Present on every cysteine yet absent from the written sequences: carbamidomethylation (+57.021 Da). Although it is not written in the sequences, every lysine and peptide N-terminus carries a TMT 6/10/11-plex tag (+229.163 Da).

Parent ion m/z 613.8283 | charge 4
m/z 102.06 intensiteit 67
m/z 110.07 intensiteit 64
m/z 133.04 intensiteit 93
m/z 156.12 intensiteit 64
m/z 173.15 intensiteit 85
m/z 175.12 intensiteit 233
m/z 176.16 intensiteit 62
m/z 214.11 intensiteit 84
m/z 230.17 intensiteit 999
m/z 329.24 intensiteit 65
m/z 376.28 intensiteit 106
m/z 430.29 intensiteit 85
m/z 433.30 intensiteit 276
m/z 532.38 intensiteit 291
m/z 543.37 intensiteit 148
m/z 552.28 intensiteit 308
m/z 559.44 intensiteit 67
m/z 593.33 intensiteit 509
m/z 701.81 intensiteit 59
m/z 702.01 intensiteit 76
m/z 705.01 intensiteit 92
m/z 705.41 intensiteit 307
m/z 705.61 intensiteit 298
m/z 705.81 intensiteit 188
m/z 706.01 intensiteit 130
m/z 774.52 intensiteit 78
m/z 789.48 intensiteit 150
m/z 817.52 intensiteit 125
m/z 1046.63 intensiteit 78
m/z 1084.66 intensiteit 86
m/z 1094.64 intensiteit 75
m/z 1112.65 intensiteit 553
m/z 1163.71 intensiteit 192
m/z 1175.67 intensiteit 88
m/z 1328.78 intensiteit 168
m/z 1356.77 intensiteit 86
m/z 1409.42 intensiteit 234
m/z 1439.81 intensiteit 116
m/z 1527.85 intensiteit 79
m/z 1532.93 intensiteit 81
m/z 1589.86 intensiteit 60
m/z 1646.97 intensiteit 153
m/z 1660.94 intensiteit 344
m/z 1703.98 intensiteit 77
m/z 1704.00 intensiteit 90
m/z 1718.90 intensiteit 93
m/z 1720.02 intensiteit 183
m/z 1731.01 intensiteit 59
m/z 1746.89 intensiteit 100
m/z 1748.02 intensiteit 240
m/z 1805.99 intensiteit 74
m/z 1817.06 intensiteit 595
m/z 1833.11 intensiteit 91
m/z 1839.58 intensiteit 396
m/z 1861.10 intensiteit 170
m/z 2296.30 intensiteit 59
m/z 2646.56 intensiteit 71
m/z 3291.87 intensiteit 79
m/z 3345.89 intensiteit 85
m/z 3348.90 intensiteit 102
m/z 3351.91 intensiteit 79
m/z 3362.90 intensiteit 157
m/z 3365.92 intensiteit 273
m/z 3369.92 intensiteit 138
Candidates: {"THTGEKPFTCEICGK": 0.90}
PTMs: only the fixed ones
Calculated monoisotopic mass: 2451.2859 Da
Protein match: Zinc finger and BTB domain-containing protein 24 (ZBTB24, O43167)
Protein's organism: Homo sapiens
Precursor neutral mass: 2451.284 Da
Residues the ladder does not order: T1-K6, P7-F8, T9-E11
Peak annotations: {"230.17": "tag ion", "1112.65": "b6", "593.33": "y3", "433.30": "y2", "1328.78": "a8", "1439.81": "b9-H2O", "376.28": "y1", "1746.89": "b11", "1718.90": "a11", "133.04": "immonium C(cam)", "1084.66": "a6", "1356.77": "b8", "1094.64": "b6-H2O", "102.06": "immonium E", "110.07": "immonium H"}

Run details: Taxon: Homo sapiens. Recorded for this sample: strain: iPSC line with NKX2-1 GFP and SFTPC tdTomato reporters; material: iPSC-derived alveolar epithelial type 2 cells; genotype: doxycycline-inducible KRAS G12D in AAVS1; extract: whole proteome; tmt mix: doxycycline vs vehicle. Peptides were generated by digestion with trypsin. Data were collected on Q Exactive HF-X. The software merged each recognised isotope cluster into one peak at charge 1.